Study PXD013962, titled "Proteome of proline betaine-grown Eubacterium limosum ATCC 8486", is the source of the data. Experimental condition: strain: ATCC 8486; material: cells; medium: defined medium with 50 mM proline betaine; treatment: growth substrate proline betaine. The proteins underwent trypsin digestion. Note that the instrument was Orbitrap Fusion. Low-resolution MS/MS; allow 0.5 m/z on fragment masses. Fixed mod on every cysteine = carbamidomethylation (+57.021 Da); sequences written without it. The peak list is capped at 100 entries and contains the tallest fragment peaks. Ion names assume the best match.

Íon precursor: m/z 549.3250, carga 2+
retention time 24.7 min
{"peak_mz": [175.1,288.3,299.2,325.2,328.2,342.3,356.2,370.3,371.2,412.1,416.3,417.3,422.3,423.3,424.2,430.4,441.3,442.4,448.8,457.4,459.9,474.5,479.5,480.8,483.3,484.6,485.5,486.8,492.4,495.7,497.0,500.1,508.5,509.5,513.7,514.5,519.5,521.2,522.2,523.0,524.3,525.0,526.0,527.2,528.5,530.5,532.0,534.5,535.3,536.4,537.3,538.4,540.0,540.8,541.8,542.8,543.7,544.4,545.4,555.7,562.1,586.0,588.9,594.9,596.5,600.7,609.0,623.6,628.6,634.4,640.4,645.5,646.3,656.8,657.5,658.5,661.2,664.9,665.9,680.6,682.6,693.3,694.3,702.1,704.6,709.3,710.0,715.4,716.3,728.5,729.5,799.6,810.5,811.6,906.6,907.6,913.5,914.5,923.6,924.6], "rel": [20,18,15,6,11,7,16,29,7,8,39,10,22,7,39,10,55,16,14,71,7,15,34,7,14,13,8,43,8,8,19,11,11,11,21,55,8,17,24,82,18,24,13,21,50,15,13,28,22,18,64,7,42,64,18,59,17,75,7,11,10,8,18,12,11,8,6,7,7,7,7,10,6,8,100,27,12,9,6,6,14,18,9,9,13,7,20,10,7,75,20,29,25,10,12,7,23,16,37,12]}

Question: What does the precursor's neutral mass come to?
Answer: Take the m/z, subtract 1.00728, multiply what remains by 2, and you get 1096.635 Da.

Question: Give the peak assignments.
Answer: y5 = 657.5; y6 = 728.5; y4 = 544.4; y8++ = 457.4; b6-NH3 = 537.3; b5 = 441.3; y3 = 416.3; b5-NH3 = 424.2; b9 = 923.6; b4 = 370.3; y7 = 799.6; y5 M+1 = 658.5; b8 = 810.5; y8 = 913.5; y1 = 175.1; y6 M+1 = 729.5; y2 = 288.3; b5 M+1 = 442.4; y8 M+1 = 914.5; b3 = 299.2; b9-NH3 = 906.6; b9 M+1 = 924.6; y3 M+1 = 417.3; b8 M+1 = 811.6; a4 = 342.3; b6-NH3 M+1 = 538.4; b9-NH3 M+1 = 907.6; y5-NH3 = 640.4; b4 M+1 = 371.2; y4 M+1 = 545.4

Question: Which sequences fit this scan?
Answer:
  ALNAAIQQLR: 99%

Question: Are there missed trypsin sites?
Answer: No, none.